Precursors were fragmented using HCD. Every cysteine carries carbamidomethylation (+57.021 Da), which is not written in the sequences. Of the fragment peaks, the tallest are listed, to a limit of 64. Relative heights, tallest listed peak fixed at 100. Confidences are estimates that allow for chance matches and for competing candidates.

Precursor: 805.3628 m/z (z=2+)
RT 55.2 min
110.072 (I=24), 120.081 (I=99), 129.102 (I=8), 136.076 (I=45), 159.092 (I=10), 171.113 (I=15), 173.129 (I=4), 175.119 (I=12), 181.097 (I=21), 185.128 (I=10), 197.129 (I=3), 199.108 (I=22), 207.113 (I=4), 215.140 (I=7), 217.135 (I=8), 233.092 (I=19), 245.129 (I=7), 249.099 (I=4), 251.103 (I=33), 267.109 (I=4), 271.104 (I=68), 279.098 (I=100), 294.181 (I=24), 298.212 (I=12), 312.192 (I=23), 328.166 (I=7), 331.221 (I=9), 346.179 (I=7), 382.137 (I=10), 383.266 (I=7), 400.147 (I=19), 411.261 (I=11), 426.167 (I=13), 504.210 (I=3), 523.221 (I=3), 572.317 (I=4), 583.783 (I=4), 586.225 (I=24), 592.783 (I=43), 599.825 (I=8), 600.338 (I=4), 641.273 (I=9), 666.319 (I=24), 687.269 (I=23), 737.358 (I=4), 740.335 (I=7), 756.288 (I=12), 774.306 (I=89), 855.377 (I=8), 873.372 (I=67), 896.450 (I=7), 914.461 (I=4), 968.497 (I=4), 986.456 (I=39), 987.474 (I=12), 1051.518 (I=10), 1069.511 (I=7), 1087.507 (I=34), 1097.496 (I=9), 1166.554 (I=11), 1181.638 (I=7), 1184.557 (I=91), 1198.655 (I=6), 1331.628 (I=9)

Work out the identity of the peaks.
y2 +HD 271.104
y3 +E 400.147
y4 +W 586.225
y5 +T 687.269
y6 +S 774.306
y7 +V 873.372
y8 +L 986.456
y9 +T 1087.507
y10 +P 1184.557
y10^2 592.783
y11 +F 1331.628
y11^2 666.319
b2 +YD 279.098
b3 +F 426.167
b4 +P 523.221
b6 +TL 737.358
y3-H2O 382.137
y6-H2O 756.288
y10-H2O 1166.554
y10-H2O^2 583.783
a2 251.103
internal PT-CO 171.113
internal PT-H2O 181.097
internal TL-H2O 197.129
internal PT 199.108
internal TL 215.140
internal FP-CO 217.135
internal FP 245.129
internal EH-H2O 249.099
internal EH 267.109
internal PTL-H2O 294.181
internal PTL 312.192
internal FPT-H2O 328.166
internal FPT 346.179
internal PTLV 411.261
internal STWE 504.210
immonium H 110.072
immonium F 120.081
immonium Y 136.076
immonium W 159.092

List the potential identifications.
YDFPTLVSTWEHD
Estimated probability: 99%
Also possible: none

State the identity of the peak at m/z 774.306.
The signal at m/z 774.306 is annotated y6: the last 6 residues (STWEHD), charge 1+.

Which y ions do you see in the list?
y2, y3, y4, y5, y6, y7, y8, y9, y10 and y11.